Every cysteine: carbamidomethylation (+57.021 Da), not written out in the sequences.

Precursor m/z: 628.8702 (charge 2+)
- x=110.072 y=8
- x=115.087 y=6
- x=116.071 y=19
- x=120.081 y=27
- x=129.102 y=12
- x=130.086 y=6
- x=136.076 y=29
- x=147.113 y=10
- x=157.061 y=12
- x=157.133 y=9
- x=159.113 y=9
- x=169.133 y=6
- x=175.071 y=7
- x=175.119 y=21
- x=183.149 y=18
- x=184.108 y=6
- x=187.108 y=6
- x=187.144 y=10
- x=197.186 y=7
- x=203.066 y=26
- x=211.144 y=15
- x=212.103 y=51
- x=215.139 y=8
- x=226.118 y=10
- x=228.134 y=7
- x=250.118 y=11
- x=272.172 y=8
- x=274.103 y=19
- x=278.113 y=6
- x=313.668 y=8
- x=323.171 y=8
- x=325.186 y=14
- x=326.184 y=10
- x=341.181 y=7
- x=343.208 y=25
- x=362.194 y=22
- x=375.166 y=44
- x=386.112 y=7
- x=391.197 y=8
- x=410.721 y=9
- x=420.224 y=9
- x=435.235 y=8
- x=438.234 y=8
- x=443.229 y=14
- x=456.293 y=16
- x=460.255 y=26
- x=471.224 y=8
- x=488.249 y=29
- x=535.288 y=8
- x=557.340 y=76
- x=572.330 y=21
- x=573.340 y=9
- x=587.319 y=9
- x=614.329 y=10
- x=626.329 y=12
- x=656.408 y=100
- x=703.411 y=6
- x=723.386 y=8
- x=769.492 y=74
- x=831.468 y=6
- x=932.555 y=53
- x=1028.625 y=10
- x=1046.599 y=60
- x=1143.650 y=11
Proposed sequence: LPNYLVTLPAR, probability 99%
Precursor error: -2.4 ppm
Share of listed intensity explained: 66%
Cleavages seen: 9 of 10
Protein: Alpha-2-macroglobulin-like protein 1 (A2ML1, A8K2U0)
Protein positions: 20-30
Protein's organism: Homo sapiens
Precursor neutral mass: 1255.726 Da
Stretches of unproven order: P9-A10
Peak assignments: y6 = 656.408 | y5 = 557.340 | y7 = 769.492 | y9 = 1046.599 | y8 = 932.555 | int. PN = 212.103 | int. PNY = 375.166 | b4 = 488.249 | Imm-Y = 136.076 | a4 = 460.255 | y3 = 343.208 | y1 = 175.119 | y10^2 = 572.330 | a2 = 183.149 | y4 = 456.293 | b2 = 211.144 | b3 = 325.186 | y10 = 1143.650 | int. NY-CO = 250.118 | y3-NH3 = 326.184 | int. TL-CO = 187.144 | int. PNYLV = 587.319 | int. NYL = 391.197 | int. TL = 215.139 | b4-NH3 = 471.224 | int. PN-CO = 184.108 | int. NY = 278.113

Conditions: The sample originates from Homo sapiens. Experimental condition: material: saliva; clinical group: healthy; fraction: 7. The peptide ions were fragmented by HCD.